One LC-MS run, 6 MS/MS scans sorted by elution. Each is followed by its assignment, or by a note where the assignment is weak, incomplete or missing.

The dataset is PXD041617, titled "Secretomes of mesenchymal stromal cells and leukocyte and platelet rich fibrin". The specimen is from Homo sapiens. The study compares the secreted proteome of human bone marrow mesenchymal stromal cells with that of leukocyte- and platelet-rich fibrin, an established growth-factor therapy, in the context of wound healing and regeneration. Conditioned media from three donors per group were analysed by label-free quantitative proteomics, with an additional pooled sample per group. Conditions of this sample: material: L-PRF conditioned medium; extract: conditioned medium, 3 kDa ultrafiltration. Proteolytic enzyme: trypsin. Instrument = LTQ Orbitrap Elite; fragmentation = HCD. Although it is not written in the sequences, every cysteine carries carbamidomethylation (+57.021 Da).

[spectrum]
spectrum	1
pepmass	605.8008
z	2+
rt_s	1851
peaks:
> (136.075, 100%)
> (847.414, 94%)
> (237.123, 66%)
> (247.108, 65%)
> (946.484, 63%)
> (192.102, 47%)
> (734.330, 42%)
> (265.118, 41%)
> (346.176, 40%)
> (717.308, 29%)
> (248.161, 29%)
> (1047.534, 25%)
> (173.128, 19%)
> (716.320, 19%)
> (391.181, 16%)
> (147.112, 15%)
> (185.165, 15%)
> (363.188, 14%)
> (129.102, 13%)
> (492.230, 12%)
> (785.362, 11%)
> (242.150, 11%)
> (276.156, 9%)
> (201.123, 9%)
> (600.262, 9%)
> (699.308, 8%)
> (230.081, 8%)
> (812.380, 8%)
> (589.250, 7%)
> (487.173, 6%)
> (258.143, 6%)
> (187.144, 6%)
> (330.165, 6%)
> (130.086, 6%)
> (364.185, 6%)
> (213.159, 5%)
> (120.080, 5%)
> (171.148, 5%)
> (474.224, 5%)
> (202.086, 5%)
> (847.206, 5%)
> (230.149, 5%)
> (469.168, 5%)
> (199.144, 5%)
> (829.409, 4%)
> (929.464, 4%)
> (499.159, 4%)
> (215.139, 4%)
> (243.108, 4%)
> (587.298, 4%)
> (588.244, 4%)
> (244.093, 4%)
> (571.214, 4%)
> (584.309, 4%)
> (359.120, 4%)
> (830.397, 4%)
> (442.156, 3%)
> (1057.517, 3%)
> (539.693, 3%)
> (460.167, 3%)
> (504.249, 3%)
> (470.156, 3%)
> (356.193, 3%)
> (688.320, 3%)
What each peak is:
- y1, 147.11
- y2, 248.16
- y3, 363.19
- y4, 492.23
- y6, 734.33
- y7, 847.41
- y8, 946.48
- y9, 1047.53
- b2, 265.12
- b3, 364.19
- y1-H2O, 129.10
- y1-NH3, 130.09
- y2-H2O, 230.15
- y4-H2O, 474.22
- y5-NH3, 589.25
- y6-H2O, 716.32
- y6-NH3, 717.31
- y7-H2O, 829.41
- y8-NH3, 929.46
- b2-H2O, 247.11
- b3-H2O, 346.18
- b7-H2O, 830.40
- a2, 237.12
- int. TV-CO, 173.13
- int. VL-CO, 185.17
- int. TV, 201.12
- int. VL, 213.16
- int. LQ, 242.15
- int. QN, 243.11
- int. NE, 244.09
- int. LQN, 356.19
- int. NED, 359.12
- int. NEDT, 460.17
- Y immonium, 136.08
ID: YTVLQNEDTK (confidence 99%)
Calculated mass: 1209.5877 Da
Share of listed intensity explained: 79%
Neutral mass: 1209.587 Da
Cleavage: one end was not made by the enzyme

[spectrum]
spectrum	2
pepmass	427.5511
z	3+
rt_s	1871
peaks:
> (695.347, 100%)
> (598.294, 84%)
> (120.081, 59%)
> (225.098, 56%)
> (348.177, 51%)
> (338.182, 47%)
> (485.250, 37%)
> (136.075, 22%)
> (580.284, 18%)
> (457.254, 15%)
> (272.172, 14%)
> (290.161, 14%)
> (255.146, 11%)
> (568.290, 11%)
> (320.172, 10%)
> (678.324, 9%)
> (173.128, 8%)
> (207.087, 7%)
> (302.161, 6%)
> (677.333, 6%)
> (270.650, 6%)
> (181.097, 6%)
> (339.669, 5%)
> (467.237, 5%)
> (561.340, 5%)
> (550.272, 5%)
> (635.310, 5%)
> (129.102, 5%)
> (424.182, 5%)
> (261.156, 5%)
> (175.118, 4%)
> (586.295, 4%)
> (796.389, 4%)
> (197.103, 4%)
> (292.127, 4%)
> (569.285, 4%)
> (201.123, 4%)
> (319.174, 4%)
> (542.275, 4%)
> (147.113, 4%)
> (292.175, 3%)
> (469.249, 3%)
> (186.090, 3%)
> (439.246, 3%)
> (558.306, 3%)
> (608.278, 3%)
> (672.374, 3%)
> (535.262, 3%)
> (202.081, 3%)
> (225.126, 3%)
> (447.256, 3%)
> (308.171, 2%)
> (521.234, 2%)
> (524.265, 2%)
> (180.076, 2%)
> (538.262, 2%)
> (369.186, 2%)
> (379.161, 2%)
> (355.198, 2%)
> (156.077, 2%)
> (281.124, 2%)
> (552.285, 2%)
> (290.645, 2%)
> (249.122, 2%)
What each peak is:
- y1, 175.12
- y2, 272.17
- y4, 469.25
- y5, 598.29
- y6, 695.35
- y6++, 348.18
- y7, 796.39
- b2, 225.10
- b3, 338.18
- b4, 485.25
- b5, 586.30
- y2-NH3, 255.15
- y3-NH3, 369.19
- y5-H2O, 580.28
- y5-H2O++, 290.65
- y6-H2O, 677.33
- y6-NH3, 678.32
- b2-H2O, 207.09
- b3-H2O, 320.17
- b4-H2O, 467.24
- b5-H2O, 568.29
- a2, 197.10
- a4, 457.25
- a5, 558.31
- int. SI-CO, 173.13
- int. SI, 201.12
- int. FT, 249.12
- int. PET(-h2o)N, 424.18
- int. PET(-h2o)NP, 521.23
- F immonium, 120.08
ID: HSIFTPET(-h2o)NPR (confidence 75%); HSIFTPE(-h2o)TNPR (confidence 15%)
Neutral mass: 1279.631 Da

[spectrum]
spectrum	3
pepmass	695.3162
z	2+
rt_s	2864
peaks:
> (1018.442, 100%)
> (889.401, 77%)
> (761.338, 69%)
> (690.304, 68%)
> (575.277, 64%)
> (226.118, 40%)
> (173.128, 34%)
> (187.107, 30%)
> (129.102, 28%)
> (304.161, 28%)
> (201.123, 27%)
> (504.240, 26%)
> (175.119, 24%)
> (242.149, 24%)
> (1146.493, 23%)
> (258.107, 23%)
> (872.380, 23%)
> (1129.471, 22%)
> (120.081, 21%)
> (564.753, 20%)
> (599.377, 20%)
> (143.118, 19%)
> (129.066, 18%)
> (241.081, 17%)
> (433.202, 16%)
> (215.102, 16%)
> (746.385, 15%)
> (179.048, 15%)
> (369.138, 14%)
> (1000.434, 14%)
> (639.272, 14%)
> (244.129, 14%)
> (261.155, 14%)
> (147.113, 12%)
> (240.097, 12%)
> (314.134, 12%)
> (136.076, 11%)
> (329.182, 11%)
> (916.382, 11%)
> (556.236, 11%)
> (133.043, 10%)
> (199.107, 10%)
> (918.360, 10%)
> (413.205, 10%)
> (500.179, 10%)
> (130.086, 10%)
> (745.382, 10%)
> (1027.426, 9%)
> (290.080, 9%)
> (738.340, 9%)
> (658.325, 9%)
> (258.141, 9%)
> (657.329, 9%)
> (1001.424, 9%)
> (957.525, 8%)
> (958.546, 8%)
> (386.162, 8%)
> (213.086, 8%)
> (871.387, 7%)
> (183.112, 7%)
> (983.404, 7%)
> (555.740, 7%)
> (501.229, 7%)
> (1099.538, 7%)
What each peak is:
- y1, 175.12
- y2, 304.16
- y3, 433.20
- y4, 504.24
- y5, 575.28
- y6, 690.30
- y7, 761.34
- y8, 889.40
- y9, 1018.44
- y10, 1146.49
- b2, 244.13
- b4, 501.23
- y8-H2O, 871.39
- y8-NH3, 872.38
- y9-H2O, 1000.43
- y9-NH3, 1001.42
- y10-NH3, 1129.47
- y10-H2O++, 564.75
- b2-H2O, 226.12
- int. QE-H2O, 240.10
- int. LQ, 242.15
- int. QE, 258.11
ID: (carb)-SLQEQADAAEER (confidence 90%)
Calculated mass: 1388.6168 Da
Share of listed intensity explained: 56%
Neutral mass: 1388.618 Da

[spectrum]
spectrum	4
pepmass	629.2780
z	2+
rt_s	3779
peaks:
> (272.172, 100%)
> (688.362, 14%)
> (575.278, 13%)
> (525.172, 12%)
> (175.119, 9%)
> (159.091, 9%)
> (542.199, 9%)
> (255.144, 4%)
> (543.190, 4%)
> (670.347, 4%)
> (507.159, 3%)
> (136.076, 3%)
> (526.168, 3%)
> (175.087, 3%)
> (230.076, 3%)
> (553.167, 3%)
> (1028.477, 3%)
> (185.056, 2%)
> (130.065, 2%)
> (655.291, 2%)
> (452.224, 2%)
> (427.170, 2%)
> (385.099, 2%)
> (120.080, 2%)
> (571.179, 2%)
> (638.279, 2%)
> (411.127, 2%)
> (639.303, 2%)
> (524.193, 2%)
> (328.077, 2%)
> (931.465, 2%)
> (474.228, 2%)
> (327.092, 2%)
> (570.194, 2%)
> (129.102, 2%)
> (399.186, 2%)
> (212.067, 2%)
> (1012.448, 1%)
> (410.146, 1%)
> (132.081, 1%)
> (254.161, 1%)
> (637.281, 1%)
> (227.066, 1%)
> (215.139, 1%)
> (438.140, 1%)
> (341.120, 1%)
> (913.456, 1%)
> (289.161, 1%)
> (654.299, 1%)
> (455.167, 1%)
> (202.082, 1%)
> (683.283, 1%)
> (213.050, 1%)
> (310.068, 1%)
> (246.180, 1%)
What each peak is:
- y1, 175.12
- y2, 272.17
- y4, 474.23
- y5, 575.28
- y6, 688.36
- y8, 931.47
- y9, 1028.48
- b2, 230.08
- b3, 327.09
- b5, 570.19
- b6, 683.28
- y2-H2O, 254.16
- y2-NH3, 255.14
- y6-H2O, 670.35
- y8-H2O, 913.46
- b2-H2O, 212.07
- b2-NH3, 213.05
- b3-NH3, 310.07
- b5-NH3, 553.17
- a2, 202.08
- a5, 542.20
- int. LT, 215.14
- int. ND(-h2o)GW, 455.17
- W immonium, 159.09
ID: DND(-h2o)GWLTSDPR (confidence 85%)
Calculated mass: 1256.5422 Da
Share of listed intensity explained: 72%
Neutral mass: 1256.541 Da

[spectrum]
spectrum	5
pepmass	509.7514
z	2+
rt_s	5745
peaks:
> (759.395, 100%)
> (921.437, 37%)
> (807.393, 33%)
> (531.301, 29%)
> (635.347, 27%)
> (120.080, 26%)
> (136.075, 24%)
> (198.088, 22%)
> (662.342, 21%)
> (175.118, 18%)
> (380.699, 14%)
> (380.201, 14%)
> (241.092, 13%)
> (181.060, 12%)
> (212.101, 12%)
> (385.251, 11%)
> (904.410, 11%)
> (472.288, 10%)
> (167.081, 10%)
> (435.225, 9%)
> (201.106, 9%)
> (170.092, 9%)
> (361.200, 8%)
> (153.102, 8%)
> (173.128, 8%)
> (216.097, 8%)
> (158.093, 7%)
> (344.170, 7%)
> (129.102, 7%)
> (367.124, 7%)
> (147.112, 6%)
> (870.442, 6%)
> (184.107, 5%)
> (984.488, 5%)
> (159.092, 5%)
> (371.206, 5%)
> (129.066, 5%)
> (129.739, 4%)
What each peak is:
- y1, 175.12
- y3, 385.25
- y4, 472.29
- y5, 635.35
- y7, 807.39
- y8, 921.44
- b2, 212.10
- y1-NH3, 158.09
- y8-NH3, 904.41
- b4-NH3, 367.12
- a2, 184.11
- Y immonium, 136.08
ID: PNGDYSPLR (confidence 99%)
Calculated mass: 1017.4880 Da
Share of listed intensity explained: 35%
Neutral mass: 1017.488 Da
Cleavage: one end was not made by the enzyme

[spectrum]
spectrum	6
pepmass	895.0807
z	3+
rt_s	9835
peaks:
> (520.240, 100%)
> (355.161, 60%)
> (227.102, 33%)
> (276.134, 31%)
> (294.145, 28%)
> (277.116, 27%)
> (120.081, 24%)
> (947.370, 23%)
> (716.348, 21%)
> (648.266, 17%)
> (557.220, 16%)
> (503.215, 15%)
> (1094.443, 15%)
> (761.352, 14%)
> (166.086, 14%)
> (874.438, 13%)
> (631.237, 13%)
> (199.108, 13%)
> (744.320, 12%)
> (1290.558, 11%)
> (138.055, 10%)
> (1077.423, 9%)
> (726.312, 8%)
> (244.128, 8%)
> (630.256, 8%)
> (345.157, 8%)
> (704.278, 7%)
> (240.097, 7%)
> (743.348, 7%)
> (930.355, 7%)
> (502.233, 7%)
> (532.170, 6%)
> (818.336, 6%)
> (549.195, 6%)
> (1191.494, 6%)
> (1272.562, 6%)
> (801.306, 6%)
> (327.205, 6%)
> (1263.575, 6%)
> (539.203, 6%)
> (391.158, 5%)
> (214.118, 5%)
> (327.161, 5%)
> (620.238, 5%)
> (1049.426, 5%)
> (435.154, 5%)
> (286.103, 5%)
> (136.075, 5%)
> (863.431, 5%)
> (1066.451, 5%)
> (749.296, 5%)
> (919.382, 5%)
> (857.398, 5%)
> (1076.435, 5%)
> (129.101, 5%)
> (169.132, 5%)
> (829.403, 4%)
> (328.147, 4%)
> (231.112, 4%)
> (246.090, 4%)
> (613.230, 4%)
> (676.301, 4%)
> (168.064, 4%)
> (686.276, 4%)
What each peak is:
- y1, 166.09
- y2, 294.15
- y4, 520.24
- y7, 863.43
- b4, 435.15
- b5, 549.20
- b6, 648.27
- b7, 761.35
- b8, 874.44
- y2-H2O, 276.13
- y2-NH3, 277.12
- y4-H2O, 502.23
- y4-NH3, 503.22
- b3-H2O, 286.10
- b5-NH3, 532.17
- b6-H2O, 630.26
- b6-NH3, 631.24
- b7-H2O, 743.35
- b7-NH3, 744.32
- b8-NH3, 857.40
- int. PT, 199.11
- int. NV, 214.12
- int. PE, 227.10
- int. MN, 246.09
- int. NVL, 327.21
- int. PTE, 328.15
- int. MNV, 345.16
- int. PEQ, 355.16
- int. PTEGGD, 557.22
- F immonium, 120.08
ID: SSEMNVLIPTEGGDFNEFPVPEQF (confidence 90%)
Calculated mass: 2682.2159 Da
Share of listed intensity explained: 68%
Neutral mass: 2682.220 Da
Cleavage: one end was not made by the enzyme